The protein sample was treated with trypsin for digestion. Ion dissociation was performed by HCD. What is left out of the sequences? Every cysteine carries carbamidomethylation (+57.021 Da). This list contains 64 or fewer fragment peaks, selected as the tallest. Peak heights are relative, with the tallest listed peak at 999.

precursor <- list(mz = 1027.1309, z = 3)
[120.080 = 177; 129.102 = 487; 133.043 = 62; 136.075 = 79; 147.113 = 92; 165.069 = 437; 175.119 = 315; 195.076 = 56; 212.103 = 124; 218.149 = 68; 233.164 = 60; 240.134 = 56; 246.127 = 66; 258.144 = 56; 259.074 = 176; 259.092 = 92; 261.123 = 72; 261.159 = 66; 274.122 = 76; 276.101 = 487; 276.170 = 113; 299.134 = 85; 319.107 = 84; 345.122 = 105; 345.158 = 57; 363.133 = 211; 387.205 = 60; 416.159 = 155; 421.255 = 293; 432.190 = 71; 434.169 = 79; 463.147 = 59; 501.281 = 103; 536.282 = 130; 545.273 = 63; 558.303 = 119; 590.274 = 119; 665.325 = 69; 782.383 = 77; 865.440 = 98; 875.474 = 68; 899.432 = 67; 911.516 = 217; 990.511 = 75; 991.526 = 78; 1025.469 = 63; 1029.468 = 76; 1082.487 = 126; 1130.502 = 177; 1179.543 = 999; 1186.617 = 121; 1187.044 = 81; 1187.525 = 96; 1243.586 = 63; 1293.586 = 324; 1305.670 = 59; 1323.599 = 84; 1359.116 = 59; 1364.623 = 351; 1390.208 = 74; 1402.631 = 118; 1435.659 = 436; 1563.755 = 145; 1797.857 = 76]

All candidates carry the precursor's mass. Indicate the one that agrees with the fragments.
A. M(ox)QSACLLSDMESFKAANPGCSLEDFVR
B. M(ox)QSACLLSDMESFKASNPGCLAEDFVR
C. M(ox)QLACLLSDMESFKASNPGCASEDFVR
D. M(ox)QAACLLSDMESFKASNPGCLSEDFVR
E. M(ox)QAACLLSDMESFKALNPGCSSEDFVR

A; M(ox)QSACLLSDMESFKAANPGCSLEDFVR.

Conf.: 99%
Annotation: {"y10": 1179.543, "b2": 276.101, "y13": 1435.659, "y12": 1364.623, "y11": 1293.586, "y1": 175.119, "y3": 421.255, "b3": 363.133, "y20++": 1130.502, "F immonium": 120.080, "b2-NH3": 259.074, "b4-H2O": 416.159, "y14": 1563.755, "y4": 536.282, "y9": 1082.487, "b2-CH4SO": 212.103, "y10++": 590.274, "y25++": 1402.631, "int FK": 276.170, "b3-H2O": 345.122, "y7": 865.440, "b3-CH4SO": 299.134, "int SAC": 319.107, "y23++": 1323.599, "y21++": 1187.044, "b4": 434.169, "y14++": 782.383, "y16": 1797.857, "int CL": 274.122, "y18++": 1029.468, "int SACL": 432.190, "y5": 665.325, "y16++": 899.432, "int CL-CO": 246.127, "y22++": 1243.586, "y8": 1025.469, "C(cam) immonium": 133.043, "int CLL": 387.205, "y24++": 1359.116, "int SDME": 463.147, "int ACL": 345.158}